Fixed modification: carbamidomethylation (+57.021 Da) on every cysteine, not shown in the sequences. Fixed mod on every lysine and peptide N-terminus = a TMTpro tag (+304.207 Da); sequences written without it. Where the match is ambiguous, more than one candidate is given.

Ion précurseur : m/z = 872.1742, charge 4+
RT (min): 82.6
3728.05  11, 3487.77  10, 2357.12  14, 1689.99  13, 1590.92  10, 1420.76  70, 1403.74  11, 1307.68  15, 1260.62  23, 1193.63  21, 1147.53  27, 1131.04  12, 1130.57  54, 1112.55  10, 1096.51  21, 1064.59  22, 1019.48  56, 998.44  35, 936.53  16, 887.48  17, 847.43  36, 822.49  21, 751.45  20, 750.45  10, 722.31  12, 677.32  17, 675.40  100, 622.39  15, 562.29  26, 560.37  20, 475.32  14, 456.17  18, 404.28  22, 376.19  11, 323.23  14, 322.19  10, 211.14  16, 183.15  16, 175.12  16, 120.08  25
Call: VGVDPDQDPPPNNDSFQVLQGDGLDSVGGSR
P(correct): 0.90
Modifications: only the fixed ones
Mass error: +0.3 ppm
Backbone bonds with an ion: 13 of 30
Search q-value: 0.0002
Protein's organism: Rattus norvegicus
Residues the ladder does not order: G2-V3, P5-D6, Q7-D8, P9-V18, G21-D22, G23-L24, S26-V27, G28-S30
Peak labels: 120.08 imm F | 175.12 y1 | 376.19 y4 | 404.28 b1 | 456.17 internal-DPDQ | 560.37 b3 | 562.29 y6 | 675.40 b4 | 677.32 y7 | 847.43 y9 | 887.48 b6 | 1019.48 y11 | 1112.55 b8-H2O | 1130.57 b8 | 1147.53 y12 | 1260.62 y13

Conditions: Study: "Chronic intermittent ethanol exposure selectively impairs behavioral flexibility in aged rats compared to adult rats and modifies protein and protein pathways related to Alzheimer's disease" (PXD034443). Sample from Rattus norvegicus. Sample details: material: hippocampus; time: aged (70 weeks old at start); tmt mix: ethanol gavage and water gavage rats; fraction: 11. enzyme=trypsin. Tandem mass spectra were obtained on Q Exactive HF.